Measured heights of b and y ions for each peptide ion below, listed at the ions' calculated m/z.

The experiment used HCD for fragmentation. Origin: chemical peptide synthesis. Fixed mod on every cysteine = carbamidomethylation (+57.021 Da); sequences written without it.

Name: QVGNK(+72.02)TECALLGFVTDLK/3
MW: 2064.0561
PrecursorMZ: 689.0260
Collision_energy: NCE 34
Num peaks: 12
147.1128 20 y1
228.1343 10 b2
260.1969 25 y2
375.2238 8 y3
476.2715 23 y4
575.3399 19 y5
599.3148 10 b5
700.3624 11 b6
722.4083 19 y6
779.4298 100 y7
892.5139 40 y8
1005.5979 9 y9

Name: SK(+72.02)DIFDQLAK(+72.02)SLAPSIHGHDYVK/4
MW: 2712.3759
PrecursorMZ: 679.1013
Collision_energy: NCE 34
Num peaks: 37
147.1128 23 y1
246.1812 10 y2
288.1554 33 b2
332.1711 5 b5 2+
389.6845 13 b6 2+
403.1823 58 b3
409.2445 15 y3
428.2090 8 y7 2+
446.2385 3 y12 3+
453.7138 4 b7 2+
475.2491 7 y13 3+
484.7511 4 y8 2+
510.2558 3 b8 2+
516.2664 43 b4
524.2715 8 y4
528.2671 3 y9 2+
541.9545 6 y14 3+
576.7935 85 y10 2+
612.3120 42 y11 2+
661.3304 9 y5
663.3348 23 b5
668.8541 16 y12 2+
712.3701 35 y13 2+
718.3519 37 y6
778.3618 18 b6
812.4281 20 y14 2+
847.9467 16 y15 2+
855.4108 34 y7
906.4203 33 b7
968.4948 9 y8
1019.5044 13 b8
1055.5269 12 y9
1090.5415 8 b9
1152.5796 100 y10
1223.6167 29 y11
1336.7008 7 y12
1423.7328 13 y13

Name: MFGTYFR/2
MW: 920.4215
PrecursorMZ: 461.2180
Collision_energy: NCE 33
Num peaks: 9
175.1190 16 y1
279.1162 4 b2
293.6528 1 y4 2+
322.1874 5 y2
336.1376 2 b3
485.2507 9 y3
586.2984 10 y4
643.3198 100 y5
790.3882 54 y6

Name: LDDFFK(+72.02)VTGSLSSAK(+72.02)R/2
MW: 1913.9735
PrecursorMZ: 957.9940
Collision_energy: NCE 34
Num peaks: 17
175.1190 22 y1
229.1183 6 b2
344.1452 22 b3
375.2350 2 y2
446.2722 3 y3
491.2137 5 b4
533.3042 5 y4
620.3362 16 y5
638.2820 5 b5
733.4203 8 y6
820.4523 10 y7
838.3981 5 b6
877.4738 44 y8
978.5214 100 y9
1077.5898 67 y10
1277.7059 36 y11
1424.7744 14 y12

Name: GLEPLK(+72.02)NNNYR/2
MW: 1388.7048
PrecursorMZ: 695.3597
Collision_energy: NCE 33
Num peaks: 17
171.1128 33 b2
175.1190 15 y1
300.1554 4 b3
338.1823 7 y2
397.2082 1 b4
440.7172 4 y6 2+
452.2252 5 y3
497.2592 6 y7 2+
510.2922 1 b5
545.7856 51 y8 2+
566.2681 12 y4
680.3110 50 y5
710.4083 1 b6
880.4272 53 y6
993.5112 38 y7
1090.5640 100 y8
1219.6066 7 y9

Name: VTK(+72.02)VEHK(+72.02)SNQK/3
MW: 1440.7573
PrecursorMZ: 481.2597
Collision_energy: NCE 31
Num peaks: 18
147.1128 11 y1
195.1108 1 y3 2+
201.1234 16 b2
238.6268 4 y4 2+
389.2143 9 y3
401.2395 2 b3
471.7356 1 y7 2+
476.2463 100 y4
483.7664 1 b7 2+
500.3079 1 b4
527.2824 3 b8 2+
621.3279 5 y9 2+
629.3505 1 b5
648.3331 2 b10 2+
676.3624 1 y5
766.4094 1 b6
966.5255 4 b7
1053.5575 2 b8

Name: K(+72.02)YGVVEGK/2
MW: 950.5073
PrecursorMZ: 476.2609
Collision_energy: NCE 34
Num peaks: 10
147.1128 38 y1
204.1343 75 y2
333.1768 45 y3
364.1867 20 b2
421.2082 31 b3
432.2453 37 y4
520.2766 11 b4
531.3137 5 y5
588.3351 100 y6
751.3985 51 y7

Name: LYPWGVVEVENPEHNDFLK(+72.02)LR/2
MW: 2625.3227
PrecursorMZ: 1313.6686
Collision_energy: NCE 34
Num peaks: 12
175.1190 32 y1
288.2030 15 y2
748.4716 52 y5
977.5414 22 y7
1114.6003 41 y8
1175.5950 49 y19 2+
1340.6957 100 y10
1454.7386 51 y11
1583.7812 41 y12
1682.8496 23 y13
1811.8922 33 y14
1910.9607 33 y15